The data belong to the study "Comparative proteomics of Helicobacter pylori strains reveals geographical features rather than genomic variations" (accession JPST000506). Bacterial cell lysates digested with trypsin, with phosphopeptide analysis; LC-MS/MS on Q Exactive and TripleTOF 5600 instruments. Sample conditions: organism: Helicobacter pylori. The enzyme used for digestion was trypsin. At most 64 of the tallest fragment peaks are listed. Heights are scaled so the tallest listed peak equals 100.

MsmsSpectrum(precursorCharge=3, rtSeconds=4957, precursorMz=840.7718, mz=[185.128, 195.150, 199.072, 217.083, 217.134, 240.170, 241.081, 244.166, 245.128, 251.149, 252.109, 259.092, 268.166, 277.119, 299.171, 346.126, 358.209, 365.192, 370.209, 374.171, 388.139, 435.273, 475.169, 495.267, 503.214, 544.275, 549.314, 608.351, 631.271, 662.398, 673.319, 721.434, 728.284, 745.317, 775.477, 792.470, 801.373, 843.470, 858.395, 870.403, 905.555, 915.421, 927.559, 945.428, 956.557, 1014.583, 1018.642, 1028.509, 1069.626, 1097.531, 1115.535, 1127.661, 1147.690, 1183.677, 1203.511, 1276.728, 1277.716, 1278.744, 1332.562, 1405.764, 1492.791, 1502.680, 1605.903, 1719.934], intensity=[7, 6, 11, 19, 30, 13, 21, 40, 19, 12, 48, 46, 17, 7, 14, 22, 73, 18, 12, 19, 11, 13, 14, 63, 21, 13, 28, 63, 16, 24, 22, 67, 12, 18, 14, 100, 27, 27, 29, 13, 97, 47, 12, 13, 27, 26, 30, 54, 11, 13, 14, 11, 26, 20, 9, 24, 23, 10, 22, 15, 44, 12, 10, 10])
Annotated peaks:
ion	m/z
y2+ +PK	244.166
y3+ +N	358.209
y4+ +H	495.267
y5+ +L	608.351
y6+ +L	721.434
y7+ +A	792.470
y8+ +L	905.555
y9+ +I	1018.642
y10+ +E	1147.690
y11+ +E	1276.728
y12+ +E	1405.764
y13+ +S	1492.791
y14+ +L	1605.903
y15+ +N	1719.934
b2+ +[Carbamidomethyl]-IP	268.166
b4+ +FE	544.275
b5+ +E	673.319
b6+ +Q	801.373
b7+ +N	915.421
b8+ +L	1028.509
b9+ +S	1115.535
b12+ +EEE	1502.680
b9-H2O+	1097.531
a2+	240.170
internal LA	185.128
internal SE-H2O	199.072
internal SE	217.083
internal PF-CO	217.134
internal EE-H2O	241.081
internal PF	245.128
internal LH	251.149
internal HN	252.109
internal EE	259.092
internal FE	277.119
internal SEE	346.126
internal LHN	365.192
internal PFE	374.171
internal ALLH	435.273
internal SEEE	475.169
internal PFEE	503.214
internal PFEEQ	631.271
internal PFEEQN	745.317
Best candidate: [Carbamidomethyl]-IPFEEQNLSEEEILALLHNPK
Conf.: moderate, 70%
Precursor neutral mass: 2519.294 Da